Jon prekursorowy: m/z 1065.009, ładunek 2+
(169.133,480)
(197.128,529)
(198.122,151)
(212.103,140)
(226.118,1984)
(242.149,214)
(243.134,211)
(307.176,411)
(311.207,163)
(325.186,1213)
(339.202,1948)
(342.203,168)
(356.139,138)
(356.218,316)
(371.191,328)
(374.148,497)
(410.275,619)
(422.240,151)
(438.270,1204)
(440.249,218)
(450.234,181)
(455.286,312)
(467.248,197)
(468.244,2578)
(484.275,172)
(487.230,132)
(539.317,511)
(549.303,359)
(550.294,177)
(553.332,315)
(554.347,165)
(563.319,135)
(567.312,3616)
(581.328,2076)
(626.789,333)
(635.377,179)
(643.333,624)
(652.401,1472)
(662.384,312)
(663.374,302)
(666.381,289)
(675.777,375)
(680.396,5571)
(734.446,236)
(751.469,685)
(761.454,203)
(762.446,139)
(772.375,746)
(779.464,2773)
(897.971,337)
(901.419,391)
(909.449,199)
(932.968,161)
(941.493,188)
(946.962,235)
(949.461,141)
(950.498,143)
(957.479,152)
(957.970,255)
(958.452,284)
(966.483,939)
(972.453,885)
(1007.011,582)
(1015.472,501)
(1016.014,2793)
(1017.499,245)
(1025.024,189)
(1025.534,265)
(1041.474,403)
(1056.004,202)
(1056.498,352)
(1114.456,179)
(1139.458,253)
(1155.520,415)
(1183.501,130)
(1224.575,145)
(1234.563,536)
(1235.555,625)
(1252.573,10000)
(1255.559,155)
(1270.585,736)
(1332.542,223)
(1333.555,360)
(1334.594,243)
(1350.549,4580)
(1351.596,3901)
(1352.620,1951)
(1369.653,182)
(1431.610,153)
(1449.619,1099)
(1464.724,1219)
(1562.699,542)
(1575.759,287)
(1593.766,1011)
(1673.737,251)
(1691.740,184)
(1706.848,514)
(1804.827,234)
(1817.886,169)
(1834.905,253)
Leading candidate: VPQLEIVPNS[Phospho]AEERLHSM
Probability correct: 99%
Mods: phosphorylation on S10
Chemical formula: C88H146N25O32PS
Bonds covered: 15 of 17
Protein: Alpha-S1-casein (CSN1S1, P02662)
Measured neutral mass: 2128.003 Da
Cleavage: one end was not made by the enzyme
Residues whose order the peaks leave open: P8-N9, S17-M18
Annotated peaks: 374.148 -> y3, 487.230 -> y4, 643.333 -> y5, 772.375 -> y6, 901.419 -> y7, 972.453 -> y8, 1139.458 -> y9, 1350.549 -> y11, 675.777 -> y11 2+, 1449.619 -> y12, 1562.699 -> y13, 1691.740 -> y14, 1804.827 -> y15, 1015.472 -> y17 2+, 197.128 -> b2, 325.186 -> b3, 438.270 -> b4, 567.312 -> b5, 680.396 -> b6, 779.464 -> b7, 946.962 -> b16 2+, 356.139 -> y3-H2O, 1041.474 -> y9-H3PO4, 1155.520 -> y10-H3PO4, 1252.573 -> y11-H3PO4, 1332.542 -> y11-H2O, 626.789 -> y11-H3PO4 2+, 1431.610 -> y12-H2O, 1464.724 -> y13-H3PO4, 1593.766 -> y14-H3PO4, 1673.737 -> y14-H2O, 1706.848 -> y15-H3PO4, 1834.905 -> y16-H3PO4, 966.483 -> y17-H3PO4 2+, 307.176 -> b3-H2O, 549.303 -> b5-H2O, 662.384 -> b6-H2O, 663.374 -> b6-NH3, 761.454 -> b7-H2O, 897.971 -> b16-H3PO4 2+, 941.493 -> b17-H3PO4 2+, 169.133 -> a2, 410.275 -> a4, 539.317 -> a5, 652.401 -> a6, 751.469 -> a7, 1016.014 -> parent-H3PO4 2+, 1056.004 -> parent-H2O 2+, 1056.498 -> parent-NH3 2+, 198.122 -> int. PQ-CO, 212.103 -> int. PN, 226.118 -> int. PQ, 242.149 -> int. QL, 243.134 -> int. LE, 339.202 -> int. PQL, 342.203 -> int. EIV, 356.218 -> int. LEI, 371.191 -> int. QLE, 455.286 -> int. LEIV, 468.244 -> int. PQLE, 484.275 -> int. QLEI, 581.328 -> int. PQLEI, 1333.555 -> y11-H2O isotope

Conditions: The study's record names Bos taurus and Ovis aries. Conditions of this sample: material: cheese; extract: water extract, Folch upper phase, C18 SPE peptides. Digestion: trypsin. Measurements were performed with Q Exactive as the instrument.